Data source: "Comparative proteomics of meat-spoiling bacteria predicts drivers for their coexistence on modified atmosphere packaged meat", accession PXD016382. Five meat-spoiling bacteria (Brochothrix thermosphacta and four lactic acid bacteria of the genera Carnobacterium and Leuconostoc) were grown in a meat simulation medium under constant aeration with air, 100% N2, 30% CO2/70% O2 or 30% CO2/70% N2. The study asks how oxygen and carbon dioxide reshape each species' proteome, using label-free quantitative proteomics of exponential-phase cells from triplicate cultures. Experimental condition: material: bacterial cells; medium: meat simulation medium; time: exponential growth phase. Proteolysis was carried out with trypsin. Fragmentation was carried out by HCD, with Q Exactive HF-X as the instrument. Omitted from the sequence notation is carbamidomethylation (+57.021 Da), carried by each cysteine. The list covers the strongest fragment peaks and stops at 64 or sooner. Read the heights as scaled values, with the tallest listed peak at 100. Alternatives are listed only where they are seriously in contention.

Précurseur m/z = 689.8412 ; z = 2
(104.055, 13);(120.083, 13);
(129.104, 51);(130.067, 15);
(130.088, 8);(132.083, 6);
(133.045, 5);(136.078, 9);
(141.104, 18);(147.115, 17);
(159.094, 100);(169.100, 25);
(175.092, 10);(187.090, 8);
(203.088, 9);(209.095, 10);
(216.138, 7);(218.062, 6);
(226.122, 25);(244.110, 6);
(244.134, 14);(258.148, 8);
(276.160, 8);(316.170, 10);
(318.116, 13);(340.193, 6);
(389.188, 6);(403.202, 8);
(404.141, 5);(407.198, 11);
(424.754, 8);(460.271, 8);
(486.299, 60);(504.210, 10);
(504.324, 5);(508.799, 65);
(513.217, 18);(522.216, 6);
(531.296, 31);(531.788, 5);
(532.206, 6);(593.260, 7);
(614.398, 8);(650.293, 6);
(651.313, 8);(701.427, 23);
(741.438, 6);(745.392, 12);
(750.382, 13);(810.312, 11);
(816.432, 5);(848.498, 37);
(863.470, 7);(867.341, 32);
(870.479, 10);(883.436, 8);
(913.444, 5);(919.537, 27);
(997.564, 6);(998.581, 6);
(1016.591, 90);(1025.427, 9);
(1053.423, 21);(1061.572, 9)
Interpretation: MADPTIVEEVM[+15.9949]K
Confidence: 90%
Mods: oxidation on M11
Elemental formula: C58H99N13O21S2
Calculated mass: 1377.6520 Da
Matched intensity: 18%
Bonds covered: 6 of 11
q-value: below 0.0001
From protein: Pyridoxal 5'-phosphate synthase subunit PdxS (pdxS, A0AAW8R5G0)
Stretches of unproven order: M1-A2, P4-T5, E8-M11
Ions assigned:
| m/z | ion |
|---|---|
| 104.055 | Imm-M |
| 129.104 | y1-H2O |
| 130.088 | y1-NH3 |
| 147.115 | y1 |
| 175.092 | a2 |
| 203.088 | b2 |
| 318.116 | b3 |
| 531.296 | y9(2+) |
| 651.313 | y5 |
| 750.382 | y6 |
| 863.470 | y7 |
| 1061.572 | y9 |
Likely interfering peptide: DKYDAGCGWPAFSKPIEK (3+, m/z 690.34): b2 244.134, y2 276.160, b3 407.198, y4 486.299, y5 614.398, y6 701.427, y7 848.498, b8 867.341, y8 919.537, y9 1016.591, b9 1053.423